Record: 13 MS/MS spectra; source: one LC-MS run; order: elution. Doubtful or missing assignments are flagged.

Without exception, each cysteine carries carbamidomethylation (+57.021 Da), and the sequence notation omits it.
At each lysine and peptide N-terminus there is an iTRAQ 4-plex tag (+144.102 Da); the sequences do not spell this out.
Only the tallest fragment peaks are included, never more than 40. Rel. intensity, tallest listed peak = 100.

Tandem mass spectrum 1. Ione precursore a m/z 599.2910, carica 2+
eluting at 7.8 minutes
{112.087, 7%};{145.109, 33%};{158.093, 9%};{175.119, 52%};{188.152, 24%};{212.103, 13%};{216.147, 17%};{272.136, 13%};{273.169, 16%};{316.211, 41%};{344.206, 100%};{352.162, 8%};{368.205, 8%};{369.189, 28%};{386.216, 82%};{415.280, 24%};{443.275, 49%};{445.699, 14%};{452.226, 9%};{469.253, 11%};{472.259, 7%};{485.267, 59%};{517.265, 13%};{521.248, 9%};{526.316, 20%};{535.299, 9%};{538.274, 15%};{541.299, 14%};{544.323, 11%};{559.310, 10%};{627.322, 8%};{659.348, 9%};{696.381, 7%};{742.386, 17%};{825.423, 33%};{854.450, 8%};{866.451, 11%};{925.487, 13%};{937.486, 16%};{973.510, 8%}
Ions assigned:
175.12,y1
386.22,y3
216.15,b1
273.17,b2
344.21,b3
443.28,b4
544.32,b5
158.09,y1-NH3
272.14,y2-NH3
368.21,y3-H2O
369.19,y3-NH3
469.25,y4-H3PO4
526.32,b5-H2O
925.49,b9-H3PO4
188.15,a1
316.21,a3
415.28,a4
212.10,internal PN
112.09,immonium R-NH3
145.11,whole tag
Potential peptides:
#1 AGAVTST(+79.97)PNR, 0.95
Chemical formula: C43[13C]3H81N15[15N]O19P; Precursor mass error: +0.2 ppm; Matched intensity: 67%; Observed mass: 1196.567 Da; Order not fixed by the main ion series: S6-T7, P8-N9

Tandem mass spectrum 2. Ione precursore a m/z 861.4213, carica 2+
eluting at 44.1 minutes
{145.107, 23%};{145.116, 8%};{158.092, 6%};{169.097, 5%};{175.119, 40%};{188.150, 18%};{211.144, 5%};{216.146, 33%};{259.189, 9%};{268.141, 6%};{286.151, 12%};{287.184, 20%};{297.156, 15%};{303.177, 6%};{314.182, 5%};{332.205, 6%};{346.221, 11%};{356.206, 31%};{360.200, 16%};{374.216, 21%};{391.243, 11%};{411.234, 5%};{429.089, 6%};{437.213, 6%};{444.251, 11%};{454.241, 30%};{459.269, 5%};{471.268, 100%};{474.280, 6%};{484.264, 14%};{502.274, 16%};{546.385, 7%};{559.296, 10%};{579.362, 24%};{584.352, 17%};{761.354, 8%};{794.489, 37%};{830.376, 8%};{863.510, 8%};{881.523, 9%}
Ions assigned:
175.12,y1
303.18,y2
471.27,y4
584.35,y5
794.49,y7
216.15,b1
287.18,b2
374.22,b3
502.27,b4
559.30,b5
761.35,b7
158.09,y1-NH3
286.15,y2-NH3
454.24,y4-NH3
863.51,y8-H3PO4
356.21,b3-H2O
484.26,b4-H2O
830.38,b8-H3PO4
188.15,a1
259.19,a2
346.22,a3
474.28,a4
169.10,internal PA
211.14,internal PL
297.16,internal PAQ
145.11,whole tag
Potential peptides:
#1 AASQGSDS(+79.97)PLLPAQR, 0.95
Chemical formula: C66[13C]3H117N21[15N]O27P; Precursor mass error: +0.8 ppm; Matched intensity: 80%; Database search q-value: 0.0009; Observed mass: 1720.828 Da; Order not fixed by the main ion series: S6-D7, P9-L10, P12-A13

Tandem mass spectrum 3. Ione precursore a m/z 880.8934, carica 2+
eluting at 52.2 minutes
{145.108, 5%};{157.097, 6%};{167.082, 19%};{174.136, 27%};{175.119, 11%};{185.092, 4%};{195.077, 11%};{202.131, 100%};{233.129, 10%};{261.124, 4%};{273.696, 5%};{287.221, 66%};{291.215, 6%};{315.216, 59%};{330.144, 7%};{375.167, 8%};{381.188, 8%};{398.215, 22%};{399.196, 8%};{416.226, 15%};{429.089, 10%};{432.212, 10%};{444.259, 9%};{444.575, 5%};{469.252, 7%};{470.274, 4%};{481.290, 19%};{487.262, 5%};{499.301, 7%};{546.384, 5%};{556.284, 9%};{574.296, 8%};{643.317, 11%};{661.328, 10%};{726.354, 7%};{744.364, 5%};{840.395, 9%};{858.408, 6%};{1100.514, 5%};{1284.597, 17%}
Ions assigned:
175.12,y1
416.23,y4
487.26,y5
574.30,y6
202.13,b1
315.22,b2
499.30,b4
398.22,y4-H2O
399.20,y4-NH3
469.25,y5-H2O
556.28,y6-H2O
643.32,y7-H3PO4
481.29,b4-H2O
174.14,a1
287.22,a2
157.10,internal PS-CO
167.08,internal PS-H2O
185.09,internal PS
233.13,internal PY-CO
261.12,internal PY
375.17,internal PYN
429.09,internal NM(+15.99)S(+79.97)
145.11,whole tag
Potential peptides:
#1 GLPSPYNM(+15.99)S(+79.97)SAPGSR, 0.30
#2 GLPSPYNM(+15.99)SS(+79.97)APGSR, 0.25
#3 GLPS(+79.97)PYNM(+15.99)SSAPGSR, 0.20
#4 GLPSPY(+79.97)NM(+15.99)SSAPGSR, 0.20
Same sequence; the site is what is uncertain.
Observed mass: 1759.772 Da

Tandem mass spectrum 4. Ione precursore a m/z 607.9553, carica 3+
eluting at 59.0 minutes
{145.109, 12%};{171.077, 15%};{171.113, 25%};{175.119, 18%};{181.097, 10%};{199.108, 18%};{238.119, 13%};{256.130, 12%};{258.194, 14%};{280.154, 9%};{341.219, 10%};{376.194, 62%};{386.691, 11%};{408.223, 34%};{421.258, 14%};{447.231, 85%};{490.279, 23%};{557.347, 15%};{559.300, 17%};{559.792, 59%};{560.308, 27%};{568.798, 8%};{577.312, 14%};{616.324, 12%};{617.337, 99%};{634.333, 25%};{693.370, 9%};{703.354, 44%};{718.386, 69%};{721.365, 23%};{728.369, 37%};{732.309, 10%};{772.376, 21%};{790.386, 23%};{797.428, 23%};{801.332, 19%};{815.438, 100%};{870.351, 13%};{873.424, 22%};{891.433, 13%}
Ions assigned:
175.12,y1
376.19,y4
447.23,y5
617.34,y7
718.39,y8
815.44,y9
408.22,y9++
258.19,b1
421.26,b2
732.31,b5
797.43,y9-H2O
490.28,b3-H3PO4
577.31,b4-H3PO4
634.33,b5-H3PO4
721.37,b6-H3PO4
801.33,b6-H2O
171.11,internal GL
181.10,internal TP-H2O
199.11,internal TP
238.12,internal PTG-H2O
256.13,internal PTG
145.11,whole tag
Potential peptides:
#1 LYS(+79.97)SGSSTPTGLAGGSR, 0.85
#2 LYSS(+79.97)GSSTPTGLAGGSR, 0.15
Same sequence; the site is what is uncertain.
Chemical formula: C70[13C]3H121N21[15N]O30P; Precursor mass error: +0.7 ppm; Matched intensity: 67%; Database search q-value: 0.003; Observed mass: 1820.844 Da; Order not fixed by the main ion series: S3-G5, S6-T8, G11-L12, G14-S16

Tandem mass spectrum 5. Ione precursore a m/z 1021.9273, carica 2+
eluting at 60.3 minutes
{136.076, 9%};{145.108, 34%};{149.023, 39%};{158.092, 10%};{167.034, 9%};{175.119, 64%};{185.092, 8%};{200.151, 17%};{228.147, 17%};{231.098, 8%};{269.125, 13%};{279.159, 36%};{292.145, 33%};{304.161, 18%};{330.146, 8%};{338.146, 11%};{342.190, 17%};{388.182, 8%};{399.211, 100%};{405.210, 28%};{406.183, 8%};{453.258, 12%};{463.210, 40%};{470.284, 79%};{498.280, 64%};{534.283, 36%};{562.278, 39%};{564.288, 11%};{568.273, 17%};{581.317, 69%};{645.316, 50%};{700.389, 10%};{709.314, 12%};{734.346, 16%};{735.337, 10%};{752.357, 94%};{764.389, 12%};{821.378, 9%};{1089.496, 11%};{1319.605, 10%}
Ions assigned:
175.12,y1
304.16,y2
405.21,y3
568.27,y4
752.36,y6
292.15,b1
463.21,b3
562.28,b4
709.31,b5
158.09,y1-NH3
734.35,y6-H2O
735.34,y6-NH3
821.38,y7-H3PO4
1089.50,y10-H3PO4
342.19,b2-CH4SO
388.18,b2-H2O
399.21,b3-CH4SO
498.28,b4-CH4SO
645.32,b5-CH4SO
534.28,a4
269.13,internal PGN
136.08,immonium Y
145.11,whole tag
Potential peptides:
#1 M(+15.99)NGVM(+15.99)FPGNS(+79.97)PSYTER, 0.95
Chemical formula: C80[13C]3H128N22[15N]O31PS2; Precursor mass error: +0.2 ppm; Matched intensity: 67%; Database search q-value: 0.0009; Observed mass: 2041.840 Da; Order not fixed by the main ion series: N2-G3, F6-S10, P11-S12

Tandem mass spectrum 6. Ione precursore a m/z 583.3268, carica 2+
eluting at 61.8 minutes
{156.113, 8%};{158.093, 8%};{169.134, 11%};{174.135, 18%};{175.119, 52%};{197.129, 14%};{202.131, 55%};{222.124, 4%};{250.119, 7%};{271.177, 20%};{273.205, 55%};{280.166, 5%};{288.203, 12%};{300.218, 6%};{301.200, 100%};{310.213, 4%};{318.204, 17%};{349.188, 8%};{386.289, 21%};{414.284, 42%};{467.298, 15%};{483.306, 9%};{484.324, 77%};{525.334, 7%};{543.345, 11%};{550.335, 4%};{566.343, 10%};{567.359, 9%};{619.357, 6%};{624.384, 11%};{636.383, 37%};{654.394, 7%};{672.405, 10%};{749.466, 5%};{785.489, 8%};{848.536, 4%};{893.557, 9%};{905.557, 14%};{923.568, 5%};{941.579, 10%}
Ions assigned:
175.12,y1
288.20,y2
484.32,y4
202.13,b1
301.20,b2
414.28,b3
158.09,y1-NH3
271.18,y2-NH3
467.30,y4-NH3
567.36,y5-H3PO4
654.39,y6-H3PO4
483.31,b4-H2O
893.56,b8-H3PO4
174.14,a1
273.21,a2
386.29,a3
169.13,internal PV-CO
197.13,internal PV
310.21,internal PVI
Potential peptides:
#1 GVIST(+79.97)PVIR, 0.85
#2 GVIS(+79.97)TPVIR, 0.10
Same sequence; the site is what is uncertain.
Chemical formula: C46[13C]3H89N13[15N]O16P; Precursor mass error: +0.1 ppm; Matched intensity: 73%; Observed mass: 1164.639 Da; Order not fixed by the main ion series: S4-T5, P6-V7

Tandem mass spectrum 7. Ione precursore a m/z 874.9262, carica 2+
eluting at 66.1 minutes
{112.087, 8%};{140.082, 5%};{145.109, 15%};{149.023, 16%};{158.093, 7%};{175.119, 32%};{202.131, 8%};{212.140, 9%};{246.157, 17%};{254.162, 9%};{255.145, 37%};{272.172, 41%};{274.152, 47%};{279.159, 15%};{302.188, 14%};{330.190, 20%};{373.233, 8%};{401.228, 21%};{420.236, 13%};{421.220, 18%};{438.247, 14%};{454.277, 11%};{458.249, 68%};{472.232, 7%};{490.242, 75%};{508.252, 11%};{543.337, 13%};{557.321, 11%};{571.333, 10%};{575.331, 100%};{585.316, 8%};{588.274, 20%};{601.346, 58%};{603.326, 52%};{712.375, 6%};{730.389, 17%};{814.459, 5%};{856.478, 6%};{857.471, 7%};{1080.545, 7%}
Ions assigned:
175.12,y1
588.27,y6
202.13,b1
330.19,b2
401.23,b3
458.25,b4
571.33,b5
158.09,y1-NH3
1080.55,y12-H3PO4
373.23,a3
543.34,a5
112.09,immonium R-NH3
145.11,whole tag
Potential peptides:
#1 GQAGLPGGLVS(+79.97)PGSGDR, 0.90
Chemical formula: C67[13C]3H118N22[15N]O27P; Precursor mass error: +0.1 ppm; Matched intensity: 27%; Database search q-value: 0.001; Observed mass: 1747.838 Da; Order not fixed by the main ion series: P6-S11, P12-D16

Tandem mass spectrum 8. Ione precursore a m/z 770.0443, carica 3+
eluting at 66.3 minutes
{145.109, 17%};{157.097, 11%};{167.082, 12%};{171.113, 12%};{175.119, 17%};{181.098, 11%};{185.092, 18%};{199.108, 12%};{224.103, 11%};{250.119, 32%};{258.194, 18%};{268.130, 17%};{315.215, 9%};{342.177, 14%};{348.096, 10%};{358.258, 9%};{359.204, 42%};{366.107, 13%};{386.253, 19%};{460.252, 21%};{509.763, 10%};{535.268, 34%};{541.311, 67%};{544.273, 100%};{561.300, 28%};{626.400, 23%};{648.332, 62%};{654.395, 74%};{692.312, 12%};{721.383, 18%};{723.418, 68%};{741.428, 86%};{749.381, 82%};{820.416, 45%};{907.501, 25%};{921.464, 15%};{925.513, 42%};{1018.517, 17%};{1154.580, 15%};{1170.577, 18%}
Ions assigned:
175.12,y1
359.20,y3
460.25,y4
561.30,y5
648.33,y6
749.38,y7
820.42,y8
921.46,y9
1018.52,y10
509.76,y10++
692.31,y13++
258.19,b1
315.22,b2
541.31,b4
654.40,b5
741.43,b6
925.51,b8
342.18,y3-NH3
544.27,y5-NH3
723.42,b6-H2O
907.50,b8-H2O
626.40,a5
1154.58,precursor++
157.10,internal SP-CO
167.08,internal SP-H2O
171.11,internal PT-CO
181.10,internal PT-H2O
185.09,internal SP
199.11,internal PT
348.10,internal PTS(+79.97)-H2O
366.11,internal PTS(+79.97)
145.11,whole tag
Potential peptides:
#1 LGPELSPSPTS(+79.97)PTATSTTPSR, 0.90
#2 LGPELSPSPT(+79.97)SPTATSTTPSR, 0.05
Same sequence; the site is what is uncertain.
Chemical formula: C92[13C]3H159N25[15N]O38P; Precursor mass error: -0.3 ppm; Matched intensity: 86%; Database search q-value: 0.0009; Observed mass: 2307.111 Da; Order not fixed by the main ion series: P3-E4, P7-S8, P9-S11, P19-S20

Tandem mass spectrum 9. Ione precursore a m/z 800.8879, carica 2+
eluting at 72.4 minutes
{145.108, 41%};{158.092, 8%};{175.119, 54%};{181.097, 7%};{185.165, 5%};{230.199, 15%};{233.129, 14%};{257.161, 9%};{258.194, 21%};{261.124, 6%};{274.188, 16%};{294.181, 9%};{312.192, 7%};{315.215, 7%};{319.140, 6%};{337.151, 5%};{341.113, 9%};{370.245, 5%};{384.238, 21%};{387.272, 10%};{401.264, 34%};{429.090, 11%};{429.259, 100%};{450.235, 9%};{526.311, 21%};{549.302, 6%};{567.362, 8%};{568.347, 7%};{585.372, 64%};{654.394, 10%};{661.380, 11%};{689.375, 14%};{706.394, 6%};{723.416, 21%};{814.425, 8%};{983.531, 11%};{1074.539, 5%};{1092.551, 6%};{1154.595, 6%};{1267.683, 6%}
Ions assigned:
175.12,y1
274.19,y2
387.27,y3
585.37,y5
258.19,b1
315.22,b2
429.26,b3
526.31,b4
689.38,b5
158.09,y1-NH3
257.16,y2-NH3
370.25,y3-NH3
567.36,y5-H2O
568.35,y5-NH3
654.39,y6-H3PO4
814.43,y7-H3PO4
1074.54,y9-H3PO4
230.20,a1
401.26,a3
661.38,a5
233.13,internal PY-CO
261.12,internal PY
294.18,internal PTL-H2O
312.19,internal PTL
145.11,whole tag
Potential peptides:
#1 LGNPYCS(+79.97)PTLVR, 0.99
Chemical formula: C64[13C]3H110N18[15N]O22PS; Precursor mass error: +0.6 ppm; Matched intensity: 79%; Observed mass: 1599.761 Da; Order not fixed by the main ion series: C6-S7, P8-T9

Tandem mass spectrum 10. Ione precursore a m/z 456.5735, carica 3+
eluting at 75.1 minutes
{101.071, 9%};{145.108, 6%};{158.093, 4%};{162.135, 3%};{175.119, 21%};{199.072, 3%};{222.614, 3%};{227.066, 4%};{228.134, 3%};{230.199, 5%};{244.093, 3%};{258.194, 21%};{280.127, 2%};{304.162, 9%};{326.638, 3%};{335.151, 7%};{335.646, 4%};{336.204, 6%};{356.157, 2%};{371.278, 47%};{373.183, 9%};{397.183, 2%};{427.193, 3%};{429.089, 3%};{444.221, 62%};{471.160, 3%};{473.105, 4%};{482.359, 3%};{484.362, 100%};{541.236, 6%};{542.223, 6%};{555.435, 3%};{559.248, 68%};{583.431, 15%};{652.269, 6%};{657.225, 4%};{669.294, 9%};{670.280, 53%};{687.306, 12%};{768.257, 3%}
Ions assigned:
175.12,y1
304.16,y2
471.16,y3
657.23,y5
258.19,b1
371.28,b2
484.36,b3
583.43,b4
158.09,y1-NH3
373.18,y3-H3PO4
444.22,y4-H3PO4
222.61,y4-H3PO4++
559.25,y5-H3PO4
280.13,y5-H3PO4++
687.31,y6-H3PO4
768.26,y6-NH3
230.20,a1
555.44,a4
228.13,internal VQ
244.09,internal QD
101.07,immonium Q
145.11,whole tag
Potential peptides:
#1 LLIVQDAS(+79.97)ER, 0.99
Chemical formula: C53[13C]3H99N15[15N]O21P; Precursor mass error: +0.5 ppm; Matched intensity: 77%; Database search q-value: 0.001; Observed mass: 1366.699 Da; Order not fixed by the main ion series: D6-A7

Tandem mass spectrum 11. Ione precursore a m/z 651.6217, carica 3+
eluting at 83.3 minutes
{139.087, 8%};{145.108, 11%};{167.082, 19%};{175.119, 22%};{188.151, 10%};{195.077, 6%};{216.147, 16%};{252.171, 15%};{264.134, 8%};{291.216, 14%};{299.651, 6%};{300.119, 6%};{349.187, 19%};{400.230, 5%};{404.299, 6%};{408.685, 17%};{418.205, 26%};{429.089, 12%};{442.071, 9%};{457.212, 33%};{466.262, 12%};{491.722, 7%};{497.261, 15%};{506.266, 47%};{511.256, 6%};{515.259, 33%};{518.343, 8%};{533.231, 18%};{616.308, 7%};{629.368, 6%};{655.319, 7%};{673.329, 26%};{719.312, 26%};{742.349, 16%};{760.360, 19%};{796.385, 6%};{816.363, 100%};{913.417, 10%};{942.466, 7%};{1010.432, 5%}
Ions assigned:
175.12,y1
418.21,y3
533.23,y4
719.31,y5
816.36,y6
408.69,y6++
913.42,y7
457.21,y7++
216.15,b1
400.23,b3
515.26,b4
616.31,b5
673.33,b6
760.36,b7
491.72,y8-H3PO4++
655.32,b6-H2O
742.35,b7-H2O
942.47,b9-H3PO4
188.15,a1
300.12,internal PSD
145.11,whole tag
Potential peptides:
#1 APSDTGSLS(+79.97)PPWDQDR, 0.99
Chemical formula: C77[13C]3H122N22[15N]O32P; Precursor mass error: -0.1 ppm; Matched intensity: 65%; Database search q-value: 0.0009; Observed mass: 1951.843 Da; Order not fixed by the main ion series: P2-S3, L8-S9, Q14-D15

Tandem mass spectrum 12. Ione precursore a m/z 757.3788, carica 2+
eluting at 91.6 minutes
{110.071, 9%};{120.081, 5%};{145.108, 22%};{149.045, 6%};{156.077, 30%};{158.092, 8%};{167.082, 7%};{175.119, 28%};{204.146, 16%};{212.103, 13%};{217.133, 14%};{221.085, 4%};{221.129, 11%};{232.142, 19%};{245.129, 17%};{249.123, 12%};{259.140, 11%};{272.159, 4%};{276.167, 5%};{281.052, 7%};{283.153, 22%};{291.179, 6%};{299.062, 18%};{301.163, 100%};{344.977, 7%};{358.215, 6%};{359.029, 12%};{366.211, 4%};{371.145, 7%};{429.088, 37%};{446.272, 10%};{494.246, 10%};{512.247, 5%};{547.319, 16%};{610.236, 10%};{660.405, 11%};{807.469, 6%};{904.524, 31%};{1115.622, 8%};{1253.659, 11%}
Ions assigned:
175.12,y1
276.17,y2
446.27,y4
547.32,y5
660.41,y6
807.47,y7
904.52,y8
1115.62,y10
232.14,b1
610.24,b4
158.09,y1-NH3
259.14,y2-NH3
301.16,b2-H3PO4
204.15,a1
371.15,a2
212.10,internal PN
217.13,internal PF-CO
245.13,internal PF
272.16,internal ITG
358.22,internal PFI
120.08,immonium F
145.11,whole tag
Potential peptides:
#1 SS(+79.97)PNPFITGLTR, 0.98
Chemical formula: C61[13C]3H105N17[15N]O22P; Precursor mass error: -1.9 ppm; Matched intensity: 63%; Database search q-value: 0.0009; Observed mass: 1512.743 Da; Order not fixed by the main ion series: P3-N4, G9-L10

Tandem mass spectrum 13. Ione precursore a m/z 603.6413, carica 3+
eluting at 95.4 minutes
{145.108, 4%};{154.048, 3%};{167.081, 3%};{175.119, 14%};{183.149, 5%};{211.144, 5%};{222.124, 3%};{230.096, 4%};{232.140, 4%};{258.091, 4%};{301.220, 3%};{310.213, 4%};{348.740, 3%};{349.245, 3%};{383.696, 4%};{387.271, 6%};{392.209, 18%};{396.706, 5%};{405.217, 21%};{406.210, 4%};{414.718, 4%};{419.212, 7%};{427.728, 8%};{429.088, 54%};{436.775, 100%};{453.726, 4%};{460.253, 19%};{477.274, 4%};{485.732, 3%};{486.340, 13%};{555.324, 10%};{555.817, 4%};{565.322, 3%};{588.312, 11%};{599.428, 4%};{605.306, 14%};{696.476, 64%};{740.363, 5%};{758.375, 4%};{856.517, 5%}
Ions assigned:
175.12,y1
387.27,y3
486.34,y4
599.43,y5
696.48,y6
348.74,y6++
232.14,b1
460.25,b3
588.31,b4
758.38,b6-H3PO4
310.21,internal PLV
145.11,whole tag
Potential peptides:
#1 SLDQTS(+79.97)PCPLVLVR, 0.80
#2 SLDQT(+79.97)SPCPLVLVR, 0.20
Same sequence; the site is what is uncertain.
Observed mass: 1807.902 Da

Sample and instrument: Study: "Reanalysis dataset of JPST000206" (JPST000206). The biological source of the sample is Homo sapiens. Quantitative phosphoproteomics comparing a metastatic clone of the colorectal cancer cell line HCT116 with its non-metastatic parent clone. IMAC phosphopeptide enrichment, iTRAQ labelling (metastatic 116/117, parent 114/115), SCX fractionation, reversed-phase LC-MS/MS on LTQ Orbitrap Velos with HCD or CID fragmentation. The sample: strain: HCT116; material: cells; extract: IMAC phosphopeptide enrichment; itraq mix: metastatic clone (116, 117) and non-metastatic parent clone (114, 115). The peptides come from proteins digested with trypsin. The data come from LTQ Orbitrap Velos.